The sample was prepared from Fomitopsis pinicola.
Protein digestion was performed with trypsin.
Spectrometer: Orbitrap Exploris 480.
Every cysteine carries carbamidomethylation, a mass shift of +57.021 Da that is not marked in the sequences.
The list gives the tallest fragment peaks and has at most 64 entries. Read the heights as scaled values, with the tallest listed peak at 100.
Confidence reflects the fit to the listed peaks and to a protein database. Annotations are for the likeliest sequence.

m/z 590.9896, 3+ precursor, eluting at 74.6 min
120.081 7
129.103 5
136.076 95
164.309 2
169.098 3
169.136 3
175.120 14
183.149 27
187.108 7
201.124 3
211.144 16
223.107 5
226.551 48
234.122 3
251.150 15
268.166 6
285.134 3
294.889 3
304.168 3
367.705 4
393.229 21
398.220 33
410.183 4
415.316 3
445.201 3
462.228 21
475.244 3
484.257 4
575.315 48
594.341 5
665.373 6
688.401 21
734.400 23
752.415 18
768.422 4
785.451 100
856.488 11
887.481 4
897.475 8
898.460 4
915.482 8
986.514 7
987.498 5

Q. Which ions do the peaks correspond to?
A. 175.120: y1 +R, 462.228: y4 +SAE, 575.315: y5 +L, 688.401: y6 +L, 785.451: y7 +P, 393.229: y7++, 856.488: y8 +A, 251.150: b2 +IH, 398.220: b3 +F, 594.341: b5 +PV, 665.373: b6 +A, 752.415: b7 +S, 915.482: b8 +Y, 986.514: b9 +A, 734.400: b14++, 445.201: y4-NH3, 223.107: y4-NH3++, 768.422: y7-NH3, 367.705: b7-H2O++, 897.475: b8-H2O, 887.481: a8, 169.098: AP internal, 183.149: PL-CO internal, 201.124: LS internal, 211.144: PL internal, 268.166: PVA internal, 285.134: HF internal, 120.081: immonium F, 136.076: immonium Y

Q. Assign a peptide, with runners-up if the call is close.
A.
1. IHFPVASYAPLLSAER	0.99

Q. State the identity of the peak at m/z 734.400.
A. m/z 734.400 is assigned as b14++, that is, the first 14 residues (IHFPVASYAPLLSA), charge 2+.

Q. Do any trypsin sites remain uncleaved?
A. None were missed.

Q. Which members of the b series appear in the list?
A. b2, b3, b5, b6, b7, b8, b9 and b14.

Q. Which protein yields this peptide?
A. Tubulin alpha chain (FOMPIDRAFT_1022222, S8FZN2, Fomitopsis schrenkii), residues 262 to 277.